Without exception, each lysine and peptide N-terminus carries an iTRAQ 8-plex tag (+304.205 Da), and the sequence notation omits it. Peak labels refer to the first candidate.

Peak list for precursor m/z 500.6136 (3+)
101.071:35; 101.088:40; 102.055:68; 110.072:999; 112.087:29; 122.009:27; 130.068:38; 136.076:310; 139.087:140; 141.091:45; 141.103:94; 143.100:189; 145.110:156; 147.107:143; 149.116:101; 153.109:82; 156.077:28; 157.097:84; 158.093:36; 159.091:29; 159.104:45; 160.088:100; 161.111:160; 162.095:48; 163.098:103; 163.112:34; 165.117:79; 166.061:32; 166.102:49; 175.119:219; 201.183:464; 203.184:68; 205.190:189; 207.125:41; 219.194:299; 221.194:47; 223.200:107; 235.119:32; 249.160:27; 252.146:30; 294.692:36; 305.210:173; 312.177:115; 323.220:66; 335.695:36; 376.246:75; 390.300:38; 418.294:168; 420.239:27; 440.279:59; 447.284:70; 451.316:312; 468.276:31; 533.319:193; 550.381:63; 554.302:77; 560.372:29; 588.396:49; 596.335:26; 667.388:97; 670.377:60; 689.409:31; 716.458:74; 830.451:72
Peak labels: immonium H 110.07, immonium Y 136.08, y1 175.12, b2 533.32, intact tag 305.21, b1 418.29, y2 312.18, y5 667.39, y4 554.30, y6 830.45, immonium E 102.06, b3 670.38, a1 390.30, y1-NH3 158.09, b3++ 335.70, immonium R-NH3 112.09
Candidate: IDHYILEHR
Confidence: confident
Modified residues: only the fixed ones | Formula: C61[13C]7H106N19[15N]O18 | Error: -0.6 ppm | Matched intensity: 39% | Cleavages seen: 7 of 8 | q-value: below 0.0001 | Order not fixed by the main ion series: L6-E7

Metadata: Sample from Acanthochromis polyacanthus. Recorded for this sample: material: whole brain; time: juvenile, 5 weeks old; extract: protein, tryptic peptides, SCX fractionated; mixed channels: control and elevated CO2 (short-term, long-term, inter-generational) for sensitive and tolerant parental phenotypes. The digesting enzyme was trypsin. The measurements were made on Q Exactive HF.